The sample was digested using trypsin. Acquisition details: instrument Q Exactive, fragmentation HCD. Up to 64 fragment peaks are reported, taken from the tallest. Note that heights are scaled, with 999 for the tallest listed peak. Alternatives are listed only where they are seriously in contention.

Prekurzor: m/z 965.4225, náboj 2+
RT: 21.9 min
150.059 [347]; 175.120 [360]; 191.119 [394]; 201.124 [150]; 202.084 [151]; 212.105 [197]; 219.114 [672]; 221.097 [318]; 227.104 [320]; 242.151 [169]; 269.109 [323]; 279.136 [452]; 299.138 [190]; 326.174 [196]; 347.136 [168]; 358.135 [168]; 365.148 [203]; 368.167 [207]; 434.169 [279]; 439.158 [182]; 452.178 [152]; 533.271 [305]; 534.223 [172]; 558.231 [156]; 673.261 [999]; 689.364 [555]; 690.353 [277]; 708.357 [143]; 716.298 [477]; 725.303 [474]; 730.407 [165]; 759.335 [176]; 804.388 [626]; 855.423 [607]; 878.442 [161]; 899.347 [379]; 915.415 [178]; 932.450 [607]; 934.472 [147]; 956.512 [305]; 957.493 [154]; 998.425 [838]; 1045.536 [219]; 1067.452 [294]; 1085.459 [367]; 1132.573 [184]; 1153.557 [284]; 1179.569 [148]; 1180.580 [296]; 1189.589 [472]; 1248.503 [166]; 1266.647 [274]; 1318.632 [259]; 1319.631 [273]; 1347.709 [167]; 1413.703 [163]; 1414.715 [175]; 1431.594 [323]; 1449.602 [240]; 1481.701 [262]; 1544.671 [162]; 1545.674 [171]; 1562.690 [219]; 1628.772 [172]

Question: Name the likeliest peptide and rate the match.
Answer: FSHDADPEVSYNSIFAM, 99%

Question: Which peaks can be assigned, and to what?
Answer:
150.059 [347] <y1>; 175.120 [360] <none>; 191.119 [394] <none>; 201.124 [150] <none>; 202.084 [151] <none>; 212.105 [197] <none>; 219.114 [672] <none>; 221.097 [318] <y2>; 227.104 [320] <none>; 242.151 [169] <none>; 269.109 [323] <none>; 279.136 [452] <none>; 299.138 [190] <none>; 326.174 [196] <int(PEV)>; 347.136 [168] <int(SYN-H2O)>; 358.135 [168] <none>; 365.148 [203] <int(SYN)>; 368.167 [207] <y3>; 434.169 [279] <none>; 439.158 [182] <int(HDAD)>; 452.178 [152] <int(SYNS)>; 533.271 [305] <none>; 534.223 [172] <b10-H2O++>; 558.231 [156] <b5>; 673.261 [999] <b6>; 689.364 [555] <none>; 690.353 [277] <none>; 708.357 [143] <none>; 716.298 [477] <b13-H2O++>; 725.303 [474] <b13++>; 730.407 [165] <none>; 759.335 [176] <none>; 804.388 [626] <none>; 855.423 [607] <none>; 878.442 [161] <none>; 899.347 [379] <b8>; 915.415 [178] <none>; 932.450 [607] <none>; 934.472 [147] <none>; 956.512 [305] <none>; 957.493 [154] <none>; 998.425 [838] <b9>; 1045.536 [219] <none>; 1067.452 [294] <b10-H2O>; 1085.459 [367] <b10>; 1132.573 [184] <none>; 1153.557 [284] <none>; 1179.569 [148] <none>; 1180.580 [296] <none>; 1189.589 [472] <none>; 1248.503 [166] <none>; 1266.647 [274] <none>; 1318.632 [259] <none>; 1319.631 [273] <none>; 1347.709 [167] <none>; 1413.703 [163] <none>; 1414.715 [175] <none>; 1431.594 [323] <b13-H2O>; 1449.602 [240] <b13>; 1481.701 [262] <none>; 1544.671 [162] <b14-H2O>; 1545.674 [171] <b14-NH3>; 1562.690 [219] <b14>; 1628.772 [172] <none>